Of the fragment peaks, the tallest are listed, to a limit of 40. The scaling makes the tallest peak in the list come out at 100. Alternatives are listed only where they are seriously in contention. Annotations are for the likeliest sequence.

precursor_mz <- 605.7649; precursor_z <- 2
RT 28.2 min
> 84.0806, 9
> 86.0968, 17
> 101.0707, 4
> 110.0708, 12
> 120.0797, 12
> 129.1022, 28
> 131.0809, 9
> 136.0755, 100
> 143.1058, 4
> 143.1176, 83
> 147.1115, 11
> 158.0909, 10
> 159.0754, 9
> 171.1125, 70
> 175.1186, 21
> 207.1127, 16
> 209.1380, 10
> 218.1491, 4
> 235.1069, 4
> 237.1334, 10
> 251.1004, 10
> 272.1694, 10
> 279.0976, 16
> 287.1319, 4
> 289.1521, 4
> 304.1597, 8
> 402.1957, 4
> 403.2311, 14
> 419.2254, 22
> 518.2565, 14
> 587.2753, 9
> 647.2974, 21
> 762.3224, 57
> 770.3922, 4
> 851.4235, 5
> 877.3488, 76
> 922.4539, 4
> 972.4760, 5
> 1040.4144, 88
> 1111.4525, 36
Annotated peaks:
m/z 175.1186: y1
m/z 304.1597: y2
m/z 403.2311: y3
m/z 518.2565: y4
m/z 647.2974: y5
m/z 762.3224: y6
m/z 877.3488: y7
m/z 1040.4144: y8
m/z 1111.4525: y9
m/z 171.1125: b2
m/z 158.0909: y1-NH3
m/z 287.1319: y2-NH3
m/z 143.1176: a2
m/z 207.1127: int. AY-CO
m/z 235.1069: int. AY
m/z 251.1004: int. YD-CO
m/z 279.0976: int. YD
m/z 136.0755: imm. Y
Call: VAYDDEDVER, probability 99%
Chemical formula: C50H75N13O22; Error: +0.2 ppm; Backbone bonds with an ion: 9 of 9; Neutral mass: 1209.515 Da; Residues the ladder does not order: none

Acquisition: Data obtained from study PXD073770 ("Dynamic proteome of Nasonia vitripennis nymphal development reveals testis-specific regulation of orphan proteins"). The sample was prepared from Nasonia vitripennis. The peptides come from proteins digested with trypsin. The mass spectrometer was Q Exactive HF.